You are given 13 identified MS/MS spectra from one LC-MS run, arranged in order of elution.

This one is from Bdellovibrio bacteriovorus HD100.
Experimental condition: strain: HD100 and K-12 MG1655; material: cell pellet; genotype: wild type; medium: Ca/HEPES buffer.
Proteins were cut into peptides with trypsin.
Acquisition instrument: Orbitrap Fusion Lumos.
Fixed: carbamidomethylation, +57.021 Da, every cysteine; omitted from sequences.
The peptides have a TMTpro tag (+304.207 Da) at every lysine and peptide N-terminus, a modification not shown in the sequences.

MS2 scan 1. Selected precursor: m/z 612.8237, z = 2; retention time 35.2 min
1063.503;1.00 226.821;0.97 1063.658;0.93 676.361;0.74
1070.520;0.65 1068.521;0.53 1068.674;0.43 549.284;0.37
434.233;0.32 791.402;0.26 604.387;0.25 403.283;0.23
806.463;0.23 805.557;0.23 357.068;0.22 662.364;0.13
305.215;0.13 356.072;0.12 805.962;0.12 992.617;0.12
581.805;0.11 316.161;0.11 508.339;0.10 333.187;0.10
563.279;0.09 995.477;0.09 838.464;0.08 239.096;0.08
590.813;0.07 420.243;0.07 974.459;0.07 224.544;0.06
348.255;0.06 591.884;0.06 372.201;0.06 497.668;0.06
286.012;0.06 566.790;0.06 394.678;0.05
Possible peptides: {"EDLETGTR": 0.99}
Chemical formula: C44[13C]7H86N12[15N]2O20
Share of listed intensity explained: 24%
Residues whose order the peaks leave open: E1-D2, G6-R8
Assigned peaks:
| m/z | ion |
|---|---|
| 305.215 | whole tag |
| 316.161 | y3-NH3 |
| 333.187 | y3 |
| 434.233 | y4 |
| 549.284 | b2 |
| 563.279 | y5 |
| 662.364 | b3 |
| 676.361 | y6 |
| 791.402 | b4 |

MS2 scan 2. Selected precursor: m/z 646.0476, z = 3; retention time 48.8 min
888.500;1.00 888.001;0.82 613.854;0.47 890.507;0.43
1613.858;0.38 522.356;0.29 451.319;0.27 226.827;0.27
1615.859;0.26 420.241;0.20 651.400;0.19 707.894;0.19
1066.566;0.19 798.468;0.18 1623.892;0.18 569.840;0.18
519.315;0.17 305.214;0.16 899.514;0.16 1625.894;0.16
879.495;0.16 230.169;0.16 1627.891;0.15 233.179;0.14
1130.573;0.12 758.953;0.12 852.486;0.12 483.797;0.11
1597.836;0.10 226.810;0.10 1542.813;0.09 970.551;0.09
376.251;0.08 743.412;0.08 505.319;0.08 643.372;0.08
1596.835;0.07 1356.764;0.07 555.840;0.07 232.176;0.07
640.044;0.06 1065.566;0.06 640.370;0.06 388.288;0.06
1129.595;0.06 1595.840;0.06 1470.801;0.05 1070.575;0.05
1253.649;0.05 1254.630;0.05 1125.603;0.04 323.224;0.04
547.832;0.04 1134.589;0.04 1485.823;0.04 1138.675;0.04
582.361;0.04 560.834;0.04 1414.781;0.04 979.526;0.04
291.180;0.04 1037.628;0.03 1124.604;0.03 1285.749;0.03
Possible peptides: {"DKNATFEAK": 0.99}
Chemical formula: C68[13C]21H145N15[15N]6O25
Share of listed intensity explained: 30%
Residues whose order the peaks leave open: K2-N3
Assigned peaks:
| m/z | ion |
|---|---|
| 305.214 | whole tag |
| 420.241 | b1 |
| 451.319 | y1 |
| 483.797 | b3^2 |
| 519.315 | b4^2 |
| 522.356 | y2 |
| 560.834 | b5-H2O^2 |
| 569.840 | b5^2 |
| 640.044 | parent-H2O^3 |
| 640.370 | parent-NH3^3 |
| 643.372 | b6^2 |
| 651.400 | y3 |
| 707.894 | b7^2 |
| 743.412 | b8^2 |
| 758.953 | y8^2 |
| 798.468 | y4 |
| 899.514 | y5 |
| 970.551 | y6 |
| 1037.628 | b4 |
| 1138.675 | b5 |
| 1285.749 | b6 |
| 1414.781 | b7 |
| 1485.823 | b8 |

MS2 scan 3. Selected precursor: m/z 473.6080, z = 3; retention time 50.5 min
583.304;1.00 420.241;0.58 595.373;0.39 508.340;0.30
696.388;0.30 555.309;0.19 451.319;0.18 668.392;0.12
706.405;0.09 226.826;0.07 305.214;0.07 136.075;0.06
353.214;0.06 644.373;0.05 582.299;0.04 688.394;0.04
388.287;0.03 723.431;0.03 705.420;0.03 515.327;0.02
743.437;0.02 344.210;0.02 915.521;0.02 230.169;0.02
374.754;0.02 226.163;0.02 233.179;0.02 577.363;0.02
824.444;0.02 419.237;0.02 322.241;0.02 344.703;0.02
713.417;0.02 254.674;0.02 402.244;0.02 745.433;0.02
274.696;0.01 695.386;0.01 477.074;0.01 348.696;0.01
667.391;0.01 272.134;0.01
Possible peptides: {"DYLQSGK": 0.99}
Chemical formula: C51[13C]14H105N11[15N]4O19
Share of listed intensity explained: 86%
Residues whose order the peaks leave open: none
Assigned peaks:
| m/z | ion |
|---|---|
| 136.075 | imm. Y |
| 226.163 | y1^2 |
| 254.674 | y2^2 |
| 305.214 | whole tag |
| 353.214 | y4-H2O^2 |
| 420.241 | b1 |
| 451.319 | y1 |
| 508.340 | y2 |
| 555.309 | a2 |
| 577.363 | y3-H2O |
| 583.304 | b2 |
| 595.373 | y3 |
| 668.392 | a3 |
| 696.388 | b3 |
| 705.420 | y4-H2O |
| 706.405 | y4-NH3 |
| 723.431 | y4 |
| 824.444 | b4 |

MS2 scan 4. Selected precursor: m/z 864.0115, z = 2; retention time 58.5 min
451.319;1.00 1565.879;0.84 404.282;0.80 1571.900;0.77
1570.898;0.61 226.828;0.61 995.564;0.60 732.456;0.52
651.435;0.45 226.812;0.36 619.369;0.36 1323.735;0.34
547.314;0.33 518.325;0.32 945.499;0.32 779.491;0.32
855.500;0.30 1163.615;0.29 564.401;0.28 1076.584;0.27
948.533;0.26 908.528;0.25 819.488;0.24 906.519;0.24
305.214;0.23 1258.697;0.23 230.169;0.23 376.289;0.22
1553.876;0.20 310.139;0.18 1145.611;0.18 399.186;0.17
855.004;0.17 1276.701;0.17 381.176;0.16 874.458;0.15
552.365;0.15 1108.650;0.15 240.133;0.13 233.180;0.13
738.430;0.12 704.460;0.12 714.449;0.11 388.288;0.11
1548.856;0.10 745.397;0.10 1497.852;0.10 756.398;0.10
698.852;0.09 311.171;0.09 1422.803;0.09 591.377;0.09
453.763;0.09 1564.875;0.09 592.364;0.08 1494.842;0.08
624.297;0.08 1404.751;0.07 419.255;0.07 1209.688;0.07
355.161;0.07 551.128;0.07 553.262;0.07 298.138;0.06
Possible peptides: {"VNTLSEQSIK": 0.99}
Chemical formula: C63[13C]14H133N15[15N]4O24
Share of listed intensity explained: 53%
Residues whose order the peaks leave open: none
Assigned peaks:
| m/z | ion |
|---|---|
| 305.214 | whole tag |
| 376.289 | a1 |
| 404.282 | b1 |
| 451.319 | y1 |
| 518.325 | b2 |
| 564.401 | y2 |
| 591.377 | a3 |
| 619.369 | b3 |
| 651.435 | y3 |
| 704.460 | a4 |
| 714.449 | b4-H2O |
| 732.456 | b4 |
| 779.491 | y4 |
| 819.488 | b5 |
| 855.004 | parent-H2O^2 |
| 855.500 | parent-NH3^2 |
| 908.528 | y5 |
| 948.533 | b6 |
| 995.564 | y6 |
| 1076.584 | b7 |
| 1108.650 | y7 |
| 1145.611 | b8-H2O |
| 1163.615 | b8 |
| 1209.688 | y8 |
| 1258.697 | b9-H2O |
| 1276.701 | b9 |
| 1323.735 | y9 |

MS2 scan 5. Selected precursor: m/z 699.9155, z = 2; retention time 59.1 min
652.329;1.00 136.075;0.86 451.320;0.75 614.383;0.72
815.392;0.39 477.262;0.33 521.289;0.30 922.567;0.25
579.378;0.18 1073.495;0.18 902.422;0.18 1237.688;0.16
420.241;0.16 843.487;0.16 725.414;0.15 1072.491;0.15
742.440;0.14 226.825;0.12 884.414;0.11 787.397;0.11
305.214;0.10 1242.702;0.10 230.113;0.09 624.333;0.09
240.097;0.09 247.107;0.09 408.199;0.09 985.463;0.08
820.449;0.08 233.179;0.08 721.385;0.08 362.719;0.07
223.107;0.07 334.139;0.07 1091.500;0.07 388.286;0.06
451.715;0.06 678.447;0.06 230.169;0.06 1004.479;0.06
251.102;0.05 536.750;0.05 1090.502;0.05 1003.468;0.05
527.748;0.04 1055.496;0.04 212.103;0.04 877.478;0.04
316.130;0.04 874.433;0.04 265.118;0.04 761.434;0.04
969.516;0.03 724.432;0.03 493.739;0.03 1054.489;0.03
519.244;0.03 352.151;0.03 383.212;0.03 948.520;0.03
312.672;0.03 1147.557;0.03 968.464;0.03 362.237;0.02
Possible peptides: {"GDPFVGAK": 0.99}
Chemical formula: C52[13C]14H105N11[15N]4O17
Share of listed intensity explained: 21%
Residues whose order the peaks leave open: P3-F4
Assigned peaks:
| m/z | ion |
|---|---|
| 305.214 | whole tag |
| 362.237 | b1 |
| 451.320 | y1 |
| 477.262 | b2 |
| 579.378 | y3 |
| 678.447 | y4 |
| 721.385 | b4 |
| 820.449 | b5 |
| 877.478 | b6 |
| 922.567 | y6 |
Probable co-eluting peptide: DTMYSTSYTQYK, 3+, precursor 699.35. Ions: b2 521.289, y2 614.383, b3 652.329, y3 742.440, b4 815.392, y4 843.487, b5 902.422, b6 1003.468, b7 1090.502

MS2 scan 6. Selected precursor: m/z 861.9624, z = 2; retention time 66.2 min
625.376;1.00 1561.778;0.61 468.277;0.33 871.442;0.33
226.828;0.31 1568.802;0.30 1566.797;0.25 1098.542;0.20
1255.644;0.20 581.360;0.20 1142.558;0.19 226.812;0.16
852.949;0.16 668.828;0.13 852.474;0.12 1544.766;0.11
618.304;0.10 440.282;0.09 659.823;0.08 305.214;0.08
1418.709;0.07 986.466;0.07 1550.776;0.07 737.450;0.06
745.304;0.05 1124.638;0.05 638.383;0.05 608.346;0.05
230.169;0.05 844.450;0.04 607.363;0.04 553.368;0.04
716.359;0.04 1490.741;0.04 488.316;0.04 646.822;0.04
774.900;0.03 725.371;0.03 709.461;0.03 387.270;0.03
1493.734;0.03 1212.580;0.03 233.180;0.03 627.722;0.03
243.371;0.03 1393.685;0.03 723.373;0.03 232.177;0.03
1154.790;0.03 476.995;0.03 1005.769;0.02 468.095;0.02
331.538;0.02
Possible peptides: {"YIGVDMDHTLVR": 0.99}
Chemical formula: C70[13C]7H124N18[15N]2O22S
Share of listed intensity explained: 60%
Residues whose order the peaks leave open: M6-D7
Assigned peaks:
| m/z | ion |
|---|---|
| 305.214 | whole tag |
| 387.270 | y3 |
| 440.282 | a1 |
| 468.277 | b1 |
| 488.316 | y4 |
| 553.368 | a2 |
| 581.360 | b2 |
| 607.363 | y5-H2O |
| 608.346 | y5-NH3 |
| 618.304 | b8^2 |
| 625.376 | y5 |
| 638.383 | b3 |
| 659.823 | b9-H2O^2 |
| 668.828 | b9^2 |
| 716.359 | b10-H2O^2 |
| 723.373 | y6-NH3 |
| 725.371 | b10^2 |
| 737.450 | b4 |
| 774.900 | b11^2 |
| 852.474 | b5 |
| 852.949 | parent-H2O^2 |
| 871.442 | y7 |
| 986.466 | y8 |
| 1098.542 | b7 |
| 1142.558 | y10 |
| 1255.644 | y11 |

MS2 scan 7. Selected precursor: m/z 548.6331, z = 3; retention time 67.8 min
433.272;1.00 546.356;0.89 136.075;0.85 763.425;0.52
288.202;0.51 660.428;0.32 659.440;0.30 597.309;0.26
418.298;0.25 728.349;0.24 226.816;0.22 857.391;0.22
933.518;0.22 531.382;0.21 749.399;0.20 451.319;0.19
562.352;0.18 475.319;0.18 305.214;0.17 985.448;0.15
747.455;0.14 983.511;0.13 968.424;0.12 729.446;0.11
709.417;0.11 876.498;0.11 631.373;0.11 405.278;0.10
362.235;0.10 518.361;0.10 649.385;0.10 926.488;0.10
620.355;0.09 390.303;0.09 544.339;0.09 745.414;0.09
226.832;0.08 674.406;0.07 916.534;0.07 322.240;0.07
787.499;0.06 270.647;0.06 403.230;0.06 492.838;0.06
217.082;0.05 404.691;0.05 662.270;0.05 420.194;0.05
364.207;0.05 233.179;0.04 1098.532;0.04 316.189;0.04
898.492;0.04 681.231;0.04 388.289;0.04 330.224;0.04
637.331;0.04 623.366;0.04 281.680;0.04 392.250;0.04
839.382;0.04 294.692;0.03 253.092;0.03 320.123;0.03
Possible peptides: {"QLLQEMGHDLR": 0.99}
Chemical formula: C64[13C]7H119N19[15N]2O21S
Share of listed intensity explained: 44%
Residues whose order the peaks leave open: L10-R11
Assigned peaks:
| m/z | ion |
|---|---|
| 253.092 | HD internal |
| 270.647 | y4^2 |
| 288.202 | y2 |
| 305.214 | whole tag |
| 403.230 | y3 |
| 405.278 | a1 |
| 420.194 | y7-H2O^2 |
| 433.272 | b1 |
| 518.361 | a2 |
| 546.356 | b2 |
| 597.309 | y5 |
| 659.440 | b3 |
| 728.349 | y6 |
| 787.499 | b4 |
| 839.382 | y7-H2O |
| 857.391 | y7 |
| 916.534 | b5 |
| 968.424 | y8-NH3 |
| 985.448 | y8 |
| 1098.532 | y9 |

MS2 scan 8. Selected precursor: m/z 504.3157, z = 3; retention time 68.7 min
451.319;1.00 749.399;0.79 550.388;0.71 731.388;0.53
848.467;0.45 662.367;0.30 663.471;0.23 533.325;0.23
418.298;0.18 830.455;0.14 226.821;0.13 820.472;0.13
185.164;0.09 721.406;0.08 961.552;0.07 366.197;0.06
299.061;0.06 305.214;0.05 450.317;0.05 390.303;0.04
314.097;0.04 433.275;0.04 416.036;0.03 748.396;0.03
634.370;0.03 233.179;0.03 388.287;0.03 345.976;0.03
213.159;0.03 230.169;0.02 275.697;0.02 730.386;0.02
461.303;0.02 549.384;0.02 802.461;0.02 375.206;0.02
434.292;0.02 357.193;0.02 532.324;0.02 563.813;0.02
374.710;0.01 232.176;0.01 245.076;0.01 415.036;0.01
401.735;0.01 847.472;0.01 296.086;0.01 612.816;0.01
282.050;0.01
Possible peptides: {"IDESVLVK": 0.99}
Chemical formula: C56[13C]14H121N11[15N]4O20
Share of listed intensity explained: 86%
Residues whose order the peaks leave open: none
Assigned peaks:
| m/z | ion |
|---|---|
| 185.164 | VL-CO internal |
| 213.159 | VL internal |
| 245.076 | DE internal |
| 275.697 | y2^2 |
| 305.214 | whole tag |
| 390.303 | a1 |
| 418.298 | b1 |
| 434.292 | y1-NH3 |
| 451.319 | y1 |
| 533.325 | b2 |
| 550.388 | y2 |
| 634.370 | a3 |
| 662.367 | b3 |
| 663.471 | y3 |
| 721.406 | a4 |
| 731.388 | b4-H2O |
| 749.399 | b4 |
| 820.472 | a5 |
| 830.455 | b5-H2O |
| 848.467 | b5 |
| 961.552 | b6 |

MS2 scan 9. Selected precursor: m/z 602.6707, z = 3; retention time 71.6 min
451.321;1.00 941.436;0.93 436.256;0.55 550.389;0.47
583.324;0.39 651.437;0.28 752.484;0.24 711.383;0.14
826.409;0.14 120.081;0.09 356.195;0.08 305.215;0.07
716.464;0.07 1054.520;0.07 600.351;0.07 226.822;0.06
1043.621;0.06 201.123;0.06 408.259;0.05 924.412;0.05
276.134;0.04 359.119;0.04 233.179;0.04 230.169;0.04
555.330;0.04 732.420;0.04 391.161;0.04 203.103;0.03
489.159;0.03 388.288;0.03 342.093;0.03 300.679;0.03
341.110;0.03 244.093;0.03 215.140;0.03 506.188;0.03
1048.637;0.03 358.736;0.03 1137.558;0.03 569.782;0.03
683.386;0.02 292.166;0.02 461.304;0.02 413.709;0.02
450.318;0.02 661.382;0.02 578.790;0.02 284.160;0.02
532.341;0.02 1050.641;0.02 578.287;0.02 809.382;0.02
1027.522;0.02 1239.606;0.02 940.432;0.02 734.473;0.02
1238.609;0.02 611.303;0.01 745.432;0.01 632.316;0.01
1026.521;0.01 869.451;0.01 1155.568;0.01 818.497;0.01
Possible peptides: {"MFQDDITTVK": 0.99}
Chemical formula: C68[13C]14H134N14[15N]4O24S
Share of listed intensity explained: 83%
Residues whose order the peaks leave open: none
Assigned peaks:
| m/z | ion |
|---|---|
| 120.081 | imm. F |
| 201.123 | TV internal |
| 203.103 | TT internal |
| 215.140 | IT internal |
| 244.093 | QD internal |
| 276.134 | FQ internal |
| 305.215 | whole tag |
| 359.119 | QDD internal |
| 391.161 | FQD internal |
| 408.259 | a1 |
| 436.256 | b1 |
| 451.321 | y1 |
| 506.188 | FQDD internal |
| 550.389 | y2 |
| 555.330 | a2 |
| 583.324 | b2 |
| 651.437 | y3 |
| 683.386 | a3 |
| 711.383 | b3 |
| 734.473 | y4-H2O |
| 752.484 | y4 |
| 809.382 | b4-NH3 |
| 826.409 | b4 |
| 924.412 | b5-NH3 |
| 941.436 | b5 |
| 1026.521 | a6 |
| 1054.520 | b6 |
| 1137.558 | b7-H2O |
| 1155.568 | b7 |
| 1238.609 | b8-H2O |
| 1239.606 | b8-H2O iso1 |

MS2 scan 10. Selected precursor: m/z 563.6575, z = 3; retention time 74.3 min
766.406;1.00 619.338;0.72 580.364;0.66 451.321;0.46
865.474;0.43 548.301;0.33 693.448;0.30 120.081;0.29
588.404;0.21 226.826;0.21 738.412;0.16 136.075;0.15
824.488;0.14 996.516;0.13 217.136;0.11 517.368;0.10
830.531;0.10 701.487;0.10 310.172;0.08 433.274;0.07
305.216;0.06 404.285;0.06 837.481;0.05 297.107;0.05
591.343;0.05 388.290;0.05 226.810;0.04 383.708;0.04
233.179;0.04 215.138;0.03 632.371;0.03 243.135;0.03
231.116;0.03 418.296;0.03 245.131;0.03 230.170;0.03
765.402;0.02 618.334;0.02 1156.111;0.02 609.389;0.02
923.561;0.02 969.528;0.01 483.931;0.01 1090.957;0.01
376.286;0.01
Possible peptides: {"QDAFVMIEK": 0.99}
Chemical formula: C64[13C]14H127N13[15N]4O21S
Share of listed intensity explained: 78%
Residues whose order the peaks leave open: none
Assigned peaks:
| m/z | ion |
|---|---|
| 120.081 | imm. F |
| 215.138 | IE-CO internal |
| 217.136 | MI-CO internal |
| 231.116 | VM internal |
| 243.135 | IE internal |
| 245.131 | MI internal |
| 305.216 | whole tag |
| 433.274 | b1 |
| 451.321 | y1 |
| 548.301 | b2 |
| 580.364 | y2 |
| 591.343 | a3 |
| 619.338 | b3 |
| 693.448 | y3 |
| 738.412 | a4 |
| 766.406 | b4 |
| 824.488 | y4 |
| 837.481 | a5 |
| 865.474 | b5 |
| 923.561 | y5 |
| 996.516 | b6 |

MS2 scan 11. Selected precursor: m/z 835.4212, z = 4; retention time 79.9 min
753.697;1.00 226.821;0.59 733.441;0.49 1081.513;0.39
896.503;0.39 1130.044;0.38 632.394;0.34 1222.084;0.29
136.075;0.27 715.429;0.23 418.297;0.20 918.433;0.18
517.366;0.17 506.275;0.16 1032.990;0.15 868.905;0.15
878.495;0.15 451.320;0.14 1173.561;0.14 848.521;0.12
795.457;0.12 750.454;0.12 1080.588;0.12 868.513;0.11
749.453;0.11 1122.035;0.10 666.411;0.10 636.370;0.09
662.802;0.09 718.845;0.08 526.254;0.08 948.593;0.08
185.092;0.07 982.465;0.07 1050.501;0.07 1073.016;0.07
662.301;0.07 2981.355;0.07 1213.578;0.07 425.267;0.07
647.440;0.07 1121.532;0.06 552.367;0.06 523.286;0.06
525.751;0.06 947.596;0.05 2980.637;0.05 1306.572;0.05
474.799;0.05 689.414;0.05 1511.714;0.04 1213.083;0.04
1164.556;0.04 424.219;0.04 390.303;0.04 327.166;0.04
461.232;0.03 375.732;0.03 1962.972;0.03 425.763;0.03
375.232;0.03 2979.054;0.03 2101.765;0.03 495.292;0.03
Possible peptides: {"LVDTYPSPPTQVNWLGTDESGRDVMTR": 0.99}
Chemical formula: C139[13C]7H229N37[15N]2O48S
Share of listed intensity explained: 73%
Residues whose order the peaks leave open: N13-W14, G16-D18, S20-D23, V24-R27
Assigned peaks:
| m/z | ion |
|---|---|
| 136.075 | imm. Y |
| 185.092 | PS internal |
| 327.166 | PTQ internal |
| 390.303 | a1 |
| 418.297 | b1 |
| 424.219 | PPTQ internal |
| 461.232 | y8^2 |
| 506.275 | y4 |
| 517.366 | b2 |
| 523.286 | PPTQV internal |
| 525.751 | y9^2 |
| 632.394 | b3 |
| 662.301 | y12^2 |
| 662.802 | y12^2 iso1 |
| 715.429 | b4-H2O |
| 718.845 | y13^2 |
| 733.441 | b4 |
| 753.697 | y20^3 |
| 868.513 | a5 |
| 868.905 | y15^2 |
| 878.495 | b5-H2O |
| 896.503 | b5 |
| 918.433 | y16^2 |
| 982.465 | y17^2 |
| 1032.990 | y18^2 |
| 1050.501 | y9 |
| 1080.588 | b7 |
| 1081.513 | y19^2 |
| 1121.532 | y20-NH3^2 |
| 1122.035 | y20-NH3^2 iso1 |
| 1130.044 | y20^2 |
| 1164.556 | y21-H2O^2 |
| 1173.561 | y21^2 |
| 1213.083 | y22-H2O^2 |
| 1213.578 | y22-NH3^2 |
| 1222.084 | y22^2 |
| 1306.572 | y12-NH3 |
Probable co-eluting peptide: TVMIVVSDSQETIENTK, 3+, precursor 834.79. Ions: y1 451.320, y2 552.367, b3 636.370, y3 666.411, b4 749.453, y4 795.457, b5 848.521, b6 947.596

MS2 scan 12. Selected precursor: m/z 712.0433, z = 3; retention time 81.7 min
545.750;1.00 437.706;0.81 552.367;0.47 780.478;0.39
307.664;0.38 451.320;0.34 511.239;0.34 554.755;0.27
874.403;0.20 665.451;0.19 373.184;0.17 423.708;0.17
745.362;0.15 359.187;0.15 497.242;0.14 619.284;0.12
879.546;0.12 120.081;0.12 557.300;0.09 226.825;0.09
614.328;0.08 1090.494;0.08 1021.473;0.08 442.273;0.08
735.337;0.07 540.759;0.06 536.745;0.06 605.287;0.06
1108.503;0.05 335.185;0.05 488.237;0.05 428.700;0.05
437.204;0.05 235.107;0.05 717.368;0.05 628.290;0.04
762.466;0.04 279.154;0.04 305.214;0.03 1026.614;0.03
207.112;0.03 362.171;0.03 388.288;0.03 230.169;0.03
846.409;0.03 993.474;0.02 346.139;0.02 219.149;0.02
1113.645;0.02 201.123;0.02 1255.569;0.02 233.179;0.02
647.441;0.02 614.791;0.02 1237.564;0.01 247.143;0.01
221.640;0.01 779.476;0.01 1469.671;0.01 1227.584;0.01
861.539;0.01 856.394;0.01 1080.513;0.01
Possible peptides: {"HDGMEFSFVDLTK": 0.99}
Chemical formula: C84[13C]14H150N18[15N]4O28S
Share of listed intensity explained: 85%
Residues whose order the peaks leave open: none
Assigned peaks:
| m/z | ion |
|---|---|
| 120.081 | imm. F |
| 207.112 | FS-CO internal |
| 219.149 | FV-CO internal |
| 221.640 | b1^2 |
| 235.107 | FS internal |
| 247.143 | FV internal |
| 279.154 | b2^2 |
| 305.214 | whole tag |
| 307.664 | b3^2 |
| 362.171 | FVD internal |
| 373.184 | b4^2 |
| 428.700 | b5-H2O^2 |
| 437.706 | b5^2 |
| 442.273 | b1 |
| 451.320 | y1 |
| 511.239 | b6^2 |
| 545.750 | b7-H2O^2 |
| 552.367 | y2 |
| 554.755 | b7^2 |
| 557.300 | b2 |
| 619.284 | b8-H2O^2 |
| 628.290 | b8^2 |
| 647.441 | y3-H2O |
| 665.451 | y3 |
| 717.368 | a4 |
| 735.337 | b10^2 |
| 745.362 | b4 |
| 762.466 | y4-H2O |
| 780.478 | y4 |
| 846.409 | a5 |
| 856.394 | b5-H2O |
| 861.539 | y5-H2O |
| 874.403 | b5 |
| 879.546 | y5 |
| 993.474 | a6 |
| 1021.473 | b6 |
| 1026.614 | y6 |
| 1080.513 | a7 |
| 1090.494 | b7-H2O |
| 1108.503 | b7 |
| 1113.645 | y7 |
| 1227.584 | a8 |
| 1237.564 | b8-H2O |
| 1255.569 | b8 |
| 1469.671 | b10 |

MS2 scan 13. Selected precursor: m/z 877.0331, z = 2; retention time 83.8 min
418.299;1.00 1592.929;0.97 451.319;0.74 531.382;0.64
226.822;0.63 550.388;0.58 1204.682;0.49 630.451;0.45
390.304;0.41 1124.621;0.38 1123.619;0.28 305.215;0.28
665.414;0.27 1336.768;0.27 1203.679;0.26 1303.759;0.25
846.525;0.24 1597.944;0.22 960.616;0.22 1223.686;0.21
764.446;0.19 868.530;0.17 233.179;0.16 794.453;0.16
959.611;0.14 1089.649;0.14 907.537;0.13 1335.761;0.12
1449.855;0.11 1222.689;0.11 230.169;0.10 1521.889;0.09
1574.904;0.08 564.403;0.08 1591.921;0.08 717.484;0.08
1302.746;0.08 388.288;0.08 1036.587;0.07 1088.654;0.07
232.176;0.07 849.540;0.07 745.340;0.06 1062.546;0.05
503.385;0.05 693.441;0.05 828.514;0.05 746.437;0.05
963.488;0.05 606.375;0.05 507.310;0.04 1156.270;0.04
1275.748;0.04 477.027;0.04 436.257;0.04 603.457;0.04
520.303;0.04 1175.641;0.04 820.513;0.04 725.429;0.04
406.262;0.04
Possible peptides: {"IIVSELEDVK": 0.99}
Chemical formula: C67[13C]14H139N13[15N]4O24
Share of listed intensity explained: 59%
Residues whose order the peaks leave open: none
Assigned peaks:
| m/z | ion |
|---|---|
| 305.215 | whole tag |
| 390.304 | a1 |
| 418.299 | b1 |
| 451.319 | y1 |
| 503.385 | a2 |
| 531.382 | b2 |
| 550.388 | y2 |
| 630.451 | b3 |
| 665.414 | y3 |
| 717.484 | b4 |
| 794.453 | y4 |
| 828.514 | b5-H2O |
| 846.525 | b5 |
| 907.537 | y5 |
| 959.611 | b6 |
| 1036.587 | y6 |
| 1088.654 | b7 |
| 1123.619 | y7 |
| 1124.621 | y7 iso1 |
| 1203.679 | b8 |
| 1204.682 | y8-H2O |
| 1222.689 | y8 |
| 1302.746 | b9 |
| 1335.761 | y9 |